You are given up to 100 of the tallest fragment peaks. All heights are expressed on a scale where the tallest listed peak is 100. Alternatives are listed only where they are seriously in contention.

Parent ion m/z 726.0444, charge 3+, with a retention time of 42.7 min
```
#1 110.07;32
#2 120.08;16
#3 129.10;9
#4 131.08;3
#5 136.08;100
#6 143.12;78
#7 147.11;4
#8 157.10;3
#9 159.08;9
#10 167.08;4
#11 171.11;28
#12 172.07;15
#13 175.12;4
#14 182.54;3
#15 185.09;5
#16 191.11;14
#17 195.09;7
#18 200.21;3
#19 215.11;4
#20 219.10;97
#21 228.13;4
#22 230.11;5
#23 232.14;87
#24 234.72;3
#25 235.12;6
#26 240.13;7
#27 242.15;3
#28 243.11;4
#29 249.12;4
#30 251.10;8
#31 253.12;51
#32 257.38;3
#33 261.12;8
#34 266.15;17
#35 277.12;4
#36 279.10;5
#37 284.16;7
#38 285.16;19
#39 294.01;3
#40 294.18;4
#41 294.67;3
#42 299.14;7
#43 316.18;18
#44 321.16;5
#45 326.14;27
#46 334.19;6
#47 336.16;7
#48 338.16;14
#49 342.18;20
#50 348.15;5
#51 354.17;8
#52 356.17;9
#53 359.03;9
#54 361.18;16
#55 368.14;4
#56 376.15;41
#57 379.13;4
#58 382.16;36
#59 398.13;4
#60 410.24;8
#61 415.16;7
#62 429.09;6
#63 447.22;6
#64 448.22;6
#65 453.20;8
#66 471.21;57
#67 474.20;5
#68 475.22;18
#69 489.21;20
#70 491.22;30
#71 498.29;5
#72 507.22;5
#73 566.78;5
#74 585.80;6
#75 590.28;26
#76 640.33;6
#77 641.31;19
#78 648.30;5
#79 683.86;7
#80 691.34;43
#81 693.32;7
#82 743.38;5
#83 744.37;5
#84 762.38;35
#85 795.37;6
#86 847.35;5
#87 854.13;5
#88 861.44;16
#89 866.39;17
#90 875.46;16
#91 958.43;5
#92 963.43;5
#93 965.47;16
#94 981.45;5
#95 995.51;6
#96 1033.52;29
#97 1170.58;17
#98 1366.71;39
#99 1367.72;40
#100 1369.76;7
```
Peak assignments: 175.12 [y1 +R]; 232.14 [y2 +G]; 491.22 [y5 +GSD]; 590.28 [y6 +V]; 691.34 [y7 +T]; 762.38 [y8 +A]; 875.46 [y9 +L]; 1033.52 [y11 +GT]; 1170.58 [y12 +H]; 585.80 [y12++]; 1366.71 [y14 +PV]; 683.86 [y14++]; 861.44 [y17++ +AFH]; 171.11 [b2 +AV]; 285.16 [b3 +N]; 342.18 [b4 +G]; 215.11 [y2-NH3]; 474.20 [y5-NH3]; 744.37 [y8-H2O]; 743.38 [y15-H2O++]; 143.12 [a2]; 242.15 [internal-GIA]; 334.19 [internal-HPV]; 356.17 [internal-AFH]; 110.07 [immonium H]; 120.08 [immonium F]; 1367.72 [y14 iso1]
Proposed sequence: AVNGIAFHPVHGTLATVGSDGR - 99%
Modified residues: none
Measured neutral mass: 2175.111 Da

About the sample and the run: Organism(s): Homo sapiens. Which fragmentation method? HCD.